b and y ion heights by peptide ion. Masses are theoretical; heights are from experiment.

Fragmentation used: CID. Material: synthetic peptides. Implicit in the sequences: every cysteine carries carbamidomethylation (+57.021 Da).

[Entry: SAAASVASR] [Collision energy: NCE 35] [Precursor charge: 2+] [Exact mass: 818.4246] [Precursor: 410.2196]
Mass Abund annotation
159.076 34 b2
175.119 59 y1
216.632 3 y4(2+)
230.114 32 b3
262.151 27 y2
301.151 59 b4
331.185 32 y7(2+)
333.188 51 y3
366.704 15 y8(2+)
388.183 81 b5
432.257 36 y4
487.251 34 b6
519.289 100 y5
558.288 14 b7
590.326 42 y6
645.320 5 b8
661.363 78 y7

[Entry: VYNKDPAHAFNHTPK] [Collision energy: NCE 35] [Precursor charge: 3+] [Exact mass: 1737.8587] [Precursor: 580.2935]
Mass Abund annotation
244.166 7 y2
263.139 5 b2
345.213 2 y3
377.182 4 b3
407.714 3 y7(2+)
463.230 6 b8(2+)
476.243 11 y8(2+)
498.749 5 b9(2+)
505.277 6 b4
511.762 2 y9(2+)
560.288 100 y10(2+)
572.283 5 b10(2+)
596.315 2 y5
617.802 8 y11(2+)
620.304 49 b5
681.849 11 y12(2+)
697.834 5 b12(2+)
738.871 48 y13(2+)
743.383 9 y6
748.357 18 b13(2+)
788.394 7 b7
796.884 3 b14(2+)
814.421 10 y7
820.402 10 y14(2+)
925.453 2 b8
1119.569 2 y10

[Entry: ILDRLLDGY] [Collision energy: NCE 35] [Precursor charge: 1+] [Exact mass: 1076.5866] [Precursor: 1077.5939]
Mass Abund annotation
498.303 7 b4
724.472 3 b6
736.399 10 y6
839.499 100 b7
896.520 2 b8